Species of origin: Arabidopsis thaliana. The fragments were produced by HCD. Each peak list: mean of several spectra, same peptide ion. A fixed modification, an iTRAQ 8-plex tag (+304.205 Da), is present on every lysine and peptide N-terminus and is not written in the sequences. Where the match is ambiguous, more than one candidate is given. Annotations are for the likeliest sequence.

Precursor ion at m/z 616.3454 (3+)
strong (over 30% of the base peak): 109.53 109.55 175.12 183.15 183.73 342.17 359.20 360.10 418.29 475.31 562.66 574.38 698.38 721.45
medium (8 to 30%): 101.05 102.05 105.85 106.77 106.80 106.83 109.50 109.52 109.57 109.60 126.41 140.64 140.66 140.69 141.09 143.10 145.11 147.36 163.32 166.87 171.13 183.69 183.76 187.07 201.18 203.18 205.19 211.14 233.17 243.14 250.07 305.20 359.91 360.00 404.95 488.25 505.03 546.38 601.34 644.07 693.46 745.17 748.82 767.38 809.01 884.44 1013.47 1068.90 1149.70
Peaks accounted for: 102.05 is Imm-E; 175.12 is y(1); 342.17 is y(3)-NH3; 359.20 is y(3); 418.29 is b(1); 475.31 is b(2); 488.25 is y(4); 546.38 is a(3); 574.38 is b(3); 601.34 is y(5); 693.46 is a(4); 698.38 is y(6); 721.45 is b(4); 884.44 is y(8); 1013.47 is y(9)
Top candidate: IGVFIEGEPIEPSR
Confidence: 0.99
Other candidates: n/a
PTMs: only the fixed ones
Share of listed intensity explained: 42%
Source protein: Acetyl-coenzyme A carboxylase carboxyl transferase subunit alpha, chloroplastic (CAC3, Q9LD43)
Order not shown by the fragments: G7-E8, P12-S13